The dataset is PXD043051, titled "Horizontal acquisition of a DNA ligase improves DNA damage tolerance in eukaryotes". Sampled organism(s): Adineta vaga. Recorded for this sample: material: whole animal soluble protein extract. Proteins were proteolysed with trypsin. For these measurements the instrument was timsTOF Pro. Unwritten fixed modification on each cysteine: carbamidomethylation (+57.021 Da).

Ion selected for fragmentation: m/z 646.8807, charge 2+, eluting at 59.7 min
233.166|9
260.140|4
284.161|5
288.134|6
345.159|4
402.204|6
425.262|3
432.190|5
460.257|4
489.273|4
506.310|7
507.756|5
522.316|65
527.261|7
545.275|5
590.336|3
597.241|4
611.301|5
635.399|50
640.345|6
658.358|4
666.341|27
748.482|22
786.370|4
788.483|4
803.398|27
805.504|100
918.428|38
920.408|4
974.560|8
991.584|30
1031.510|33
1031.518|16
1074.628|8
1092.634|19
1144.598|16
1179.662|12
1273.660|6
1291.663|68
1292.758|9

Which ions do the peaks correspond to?
y7: 805.504
y4: 522.316
y5: 635.399
y8: 991.584
y6: 748.482
y9: 1092.634
y10: 1179.662
y8-NH3: 974.560
y9-H2O: 1074.628
b5-H2O: 527.261
internal TW: 288.134
b6-H2O: 640.345
b5: 545.275
b3-H2O: 284.161
internal STWG: 432.190
internal TWG: 345.159
b6: 658.358
internal TW-CO: 260.140
y7-NH3: 788.483
y3: 425.262
y10++: 590.336

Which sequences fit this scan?
ISTWGILPHIR
Certainty: 99%
Alternatives: nothing close

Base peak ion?
It is y7 at m/z 805.504: the last 7 residues (GILPHIR), charge 1+.